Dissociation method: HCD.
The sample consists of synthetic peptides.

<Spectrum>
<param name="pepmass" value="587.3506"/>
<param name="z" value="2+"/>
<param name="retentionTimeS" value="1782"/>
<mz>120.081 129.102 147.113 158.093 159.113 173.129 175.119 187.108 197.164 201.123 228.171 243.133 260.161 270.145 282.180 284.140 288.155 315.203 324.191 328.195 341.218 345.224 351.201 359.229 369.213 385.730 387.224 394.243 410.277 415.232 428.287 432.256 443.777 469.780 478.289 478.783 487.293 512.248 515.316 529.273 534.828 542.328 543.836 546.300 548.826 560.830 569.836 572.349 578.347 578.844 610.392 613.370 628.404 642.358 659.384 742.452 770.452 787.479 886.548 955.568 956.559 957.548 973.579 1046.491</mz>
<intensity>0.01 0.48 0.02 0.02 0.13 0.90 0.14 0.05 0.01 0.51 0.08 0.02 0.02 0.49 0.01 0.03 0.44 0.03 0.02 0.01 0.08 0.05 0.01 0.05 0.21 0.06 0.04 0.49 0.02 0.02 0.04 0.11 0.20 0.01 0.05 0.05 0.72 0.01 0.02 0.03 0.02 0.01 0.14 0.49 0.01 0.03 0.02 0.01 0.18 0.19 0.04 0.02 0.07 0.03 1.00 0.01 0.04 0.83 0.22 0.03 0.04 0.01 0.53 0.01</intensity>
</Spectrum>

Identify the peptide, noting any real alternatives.
SLSVKLNSGLR
Confidence: 99%

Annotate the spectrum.
175.119 [y1], 345.224 [y3], 432.256 [y4], 546.300 [y5], 659.384 [y6], 787.479 [y7], 394.243 [y7++], 886.548 [y8], 443.777 [y8++], 973.579 [y9], 487.293 [y9++], 543.836 [y10++], 201.123 [b2], 288.155 [b3], 387.224 [b4], 515.316 [b5], 628.404 [b6], 742.452 [b7], 158.093 [y1-NH3], 328.195 [y3-NH3], 415.232 [y4-NH3], 529.273 [y5-NH3], 642.358 [y6-NH3], 770.452 [y7-NH3], 385.730 [y7-NH3++], 955.568 [y9-H2O], 956.559 [y9-NH3], 478.289 [y9-H2O++], 478.783 [y9-NH3++], 534.828 [y10-H2O++], 270.145 [b3-H2O], 369.213 [b4-H2O], 610.392 [b6-H2O], 173.129 [a2], 260.161 [a3], 359.229 [a4], 578.347 [p-H2O++], 578.844 [p-NH3++], 159.113 [internal SV-CO], 187.108 [internal SV], 228.171 [internal VK], 315.203 [internal SVK], 428.287 [internal LSVK]

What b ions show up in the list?
b2, b3, b4, b5, b6 and b7.

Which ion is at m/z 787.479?
m/z 787.479 is assigned as y7, that is, the last 7 residues (KLNSGLR), charge 1+.

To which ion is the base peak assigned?
The ion observed at m/z 659.384 is y6. It represents the last 6 residues (LNSGLR), charge 1+.

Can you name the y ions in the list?
y1, y3, y4, y5, y6, y7, y8, y9 and y10.